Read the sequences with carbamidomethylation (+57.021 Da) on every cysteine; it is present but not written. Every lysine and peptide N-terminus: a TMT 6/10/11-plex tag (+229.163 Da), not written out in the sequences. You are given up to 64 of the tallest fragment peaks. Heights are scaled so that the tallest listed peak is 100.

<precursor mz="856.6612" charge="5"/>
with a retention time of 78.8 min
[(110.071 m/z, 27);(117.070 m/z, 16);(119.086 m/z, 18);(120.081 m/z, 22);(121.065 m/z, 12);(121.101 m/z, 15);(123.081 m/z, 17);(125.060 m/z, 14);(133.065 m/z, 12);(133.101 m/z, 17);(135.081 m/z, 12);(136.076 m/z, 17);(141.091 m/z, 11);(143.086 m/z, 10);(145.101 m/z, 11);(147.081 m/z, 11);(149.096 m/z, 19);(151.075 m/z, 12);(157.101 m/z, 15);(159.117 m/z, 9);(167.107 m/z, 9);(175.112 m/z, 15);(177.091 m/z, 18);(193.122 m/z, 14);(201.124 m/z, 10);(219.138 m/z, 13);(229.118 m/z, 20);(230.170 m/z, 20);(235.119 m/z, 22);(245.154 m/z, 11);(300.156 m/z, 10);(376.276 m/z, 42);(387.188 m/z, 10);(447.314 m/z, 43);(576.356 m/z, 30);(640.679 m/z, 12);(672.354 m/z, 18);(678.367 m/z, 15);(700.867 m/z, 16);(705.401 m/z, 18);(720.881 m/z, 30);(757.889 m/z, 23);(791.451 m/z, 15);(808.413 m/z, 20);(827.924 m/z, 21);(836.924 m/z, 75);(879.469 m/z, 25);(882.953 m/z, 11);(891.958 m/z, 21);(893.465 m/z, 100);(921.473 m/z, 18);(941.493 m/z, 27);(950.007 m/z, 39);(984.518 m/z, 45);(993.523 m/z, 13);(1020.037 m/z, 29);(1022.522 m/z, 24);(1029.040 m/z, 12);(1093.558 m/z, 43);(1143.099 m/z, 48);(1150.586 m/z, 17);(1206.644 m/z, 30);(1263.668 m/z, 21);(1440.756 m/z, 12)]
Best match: EGVYITEEIHNTGLLSALDLVEVNPHLATSEEEAK (confidence 0.99)
Modified residues: only the fixed ones
Mass error: +8.9 ppm
Bonds covered: 25 of 34
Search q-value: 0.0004
Matched peaks: imm H 110.071; imm Y 136.076; int(LS) 201.124; int(LD) 229.118; intact tag 230.170; int(PH) 235.119; int(ALD) 300.156; y1 376.276; int(SALD) 387.188; y2 447.314; y3 576.356; y10^2+ 672.354; b4 678.367; b10^2+ 700.867; y4 705.401; y11^2+ 720.881; b11^2+ 757.889; b5 791.451; b12^2+ 808.413; b13-18^2+ 827.924; b13^2+ 836.924; y14-18^2+ 882.953; y14^2+ 891.958; b14^2+ 893.465; y6 921.473; y15^2+ 941.493; b15^2+ 950.007; b16-18^2+ 984.518; b16^2+ 993.523; b17-18^2+ 1020.037; y7 1022.522; b17^2+ 1029.040; y8 1093.558; b19^2+ 1143.099; b8 1150.586; y9 1206.644; b9 1263.668; y11 1440.756

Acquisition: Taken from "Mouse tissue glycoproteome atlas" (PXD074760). Sample organism: Mus musculus. RIPA lysis, acetone precipitation, reduction/alkylation, trypsin digestion, TMT11plex labelling per tissue (5 male, 5 female, pooled reference), ZIC-HILIC glycopeptide enrichment; nanoLC on Aurora column, Orbitrap Exploris 240, positive DDA, stepped HCD for glycopeptides. Sample conditions: strain: C57BL/6N; material: small intestine; extract: glycopeptide enriched (ZIC-HILIC); sex: 5 male and 5 female mice plus pooled reference in one TMT set. Enzymatic digestion was performed using trypsin. Which instrument and fragmentation? Orbitrap Exploris 240 and HCD.